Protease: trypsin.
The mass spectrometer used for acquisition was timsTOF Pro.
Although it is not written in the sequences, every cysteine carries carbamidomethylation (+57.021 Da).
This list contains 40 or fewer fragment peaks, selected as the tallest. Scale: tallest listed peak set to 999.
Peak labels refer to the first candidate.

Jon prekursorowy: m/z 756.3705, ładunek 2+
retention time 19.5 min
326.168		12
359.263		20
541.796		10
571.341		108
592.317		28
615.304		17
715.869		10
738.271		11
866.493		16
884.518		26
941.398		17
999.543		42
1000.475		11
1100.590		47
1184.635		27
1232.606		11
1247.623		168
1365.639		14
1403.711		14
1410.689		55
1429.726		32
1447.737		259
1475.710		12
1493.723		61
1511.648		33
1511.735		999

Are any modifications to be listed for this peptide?
Yes. Modification list: oxidation on M3.

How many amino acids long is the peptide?
The peptide is 13 residues long.

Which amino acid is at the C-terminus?
K = lysine.

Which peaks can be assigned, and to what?
359.26 y3, 571.34 y5, 884.52 y8, 999.54 y9, 1100.59 y10, 1247.62 y11, 1410.69 y12, 941.40 b8, 1365.64 b12, 541.80 y10-H2O^2, 615.30 y11-H2O^2, 738.27 b6-H2O, 1511.74 precursor, 326.17 internal PDL

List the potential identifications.
TYM[Oxidation]TDQGKPDLVK
ID confidence: 0.99